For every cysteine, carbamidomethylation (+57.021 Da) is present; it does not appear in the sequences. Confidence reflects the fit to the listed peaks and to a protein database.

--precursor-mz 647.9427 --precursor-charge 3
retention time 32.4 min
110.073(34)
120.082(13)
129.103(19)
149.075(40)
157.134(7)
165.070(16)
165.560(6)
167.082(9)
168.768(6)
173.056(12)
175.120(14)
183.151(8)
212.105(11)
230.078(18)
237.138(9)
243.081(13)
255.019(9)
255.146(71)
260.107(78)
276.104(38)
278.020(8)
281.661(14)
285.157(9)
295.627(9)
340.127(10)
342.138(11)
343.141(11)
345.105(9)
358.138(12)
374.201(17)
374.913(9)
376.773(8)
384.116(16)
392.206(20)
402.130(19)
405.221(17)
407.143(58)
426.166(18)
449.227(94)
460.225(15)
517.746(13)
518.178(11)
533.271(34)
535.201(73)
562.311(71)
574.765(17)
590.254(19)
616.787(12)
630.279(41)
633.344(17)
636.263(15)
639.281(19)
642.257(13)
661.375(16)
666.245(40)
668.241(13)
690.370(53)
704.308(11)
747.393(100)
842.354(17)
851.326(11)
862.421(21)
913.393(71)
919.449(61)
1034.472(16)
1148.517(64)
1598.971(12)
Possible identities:
1) M(+15.99)QMQMQGGDGDGGALGHHV, probability 0.55
2) MQM(+15.99)QMQGGDGDGGALGHHV, probability 0.45
Protein match: Septin-2 (SEPTIN2, Q15019)
Organism: Homo sapiens
Precursor neutral mass: 1940.806 Da
Peak assignments, taking the likeliest candidate:
- 110.07: imm(H)
- 173.06: internal GD
- 212.11: b2-CH4SO
- 230.08: internal GGD
- 237.14: y2-H2O
- 255.15: y2
- 260.11: internal QM
- 276.10: b2
- 281.66: y5++
- 345.11: internal GDGD
- 358.14: internal QGGD
- 374.20: y8++
- 392.21: y3
- 407.14: b3
- 449.23: y4
- 460.23: y10++
- 517.75: y11++
- 518.18: b4-NH3
- 535.20: b4
- 562.31: y5
- 574.77: y13++
- 630.28: y14-NH3++
- 633.34: y6
- 642.26: precursor-NH3+++
- 666.25: b5
- 690.37: y7
- 704.31: y15++
- 747.39: y8
- 851.33: b7
- 862.42: y9
- 919.45: y10
- 1034.47: y11
- 1148.52: y13

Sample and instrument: Material from Homo sapiens was analysed. Frag. method: HCD.